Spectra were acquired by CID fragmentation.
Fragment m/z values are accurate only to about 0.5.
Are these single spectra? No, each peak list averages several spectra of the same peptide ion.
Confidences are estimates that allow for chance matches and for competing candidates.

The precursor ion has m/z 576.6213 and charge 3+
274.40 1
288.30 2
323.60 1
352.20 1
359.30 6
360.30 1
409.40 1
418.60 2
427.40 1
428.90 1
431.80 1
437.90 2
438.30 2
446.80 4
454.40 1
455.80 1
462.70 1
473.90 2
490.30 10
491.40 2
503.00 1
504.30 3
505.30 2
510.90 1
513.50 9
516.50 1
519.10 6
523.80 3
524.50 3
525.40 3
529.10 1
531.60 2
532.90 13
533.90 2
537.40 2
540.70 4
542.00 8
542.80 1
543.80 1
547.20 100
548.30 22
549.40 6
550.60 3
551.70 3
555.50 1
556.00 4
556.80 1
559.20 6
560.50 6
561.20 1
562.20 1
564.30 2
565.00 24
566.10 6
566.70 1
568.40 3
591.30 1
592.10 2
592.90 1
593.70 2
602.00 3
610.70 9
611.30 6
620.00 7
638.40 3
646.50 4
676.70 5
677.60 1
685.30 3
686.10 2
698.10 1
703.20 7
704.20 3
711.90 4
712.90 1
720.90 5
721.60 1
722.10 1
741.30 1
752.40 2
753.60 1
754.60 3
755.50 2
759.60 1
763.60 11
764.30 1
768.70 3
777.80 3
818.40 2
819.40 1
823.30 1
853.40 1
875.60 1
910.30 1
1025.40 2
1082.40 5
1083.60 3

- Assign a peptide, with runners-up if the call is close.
  1) TTNAHINTGDGVGMAIR, probability 99%

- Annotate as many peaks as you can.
  288.30 is y2, 359.30 is y3, 490.30 is y4, 547.20 is y5, 646.50 is y6, 818.40 is y8, 438.30 is y9++, 763.60 is y15++, 638.40 is b6, 752.40 is b7, 513.50 is b10++, 1082.40 is b11, 542.00 is b11++, 720.90 is b15++, 532.90 is b11-H2O++, 610.70 is b13-H2O++, 360.30 is y3 M+1, 491.40 is y4 M+1, 548.30 is y5 M+1, 753.60 is b7 M+1, 819.40 is y8 M+1, 1083.60 is b11 M+1

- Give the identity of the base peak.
  At m/z 547.20: y5, corresponding to the last 5 residues (GMAIR), charge 1+.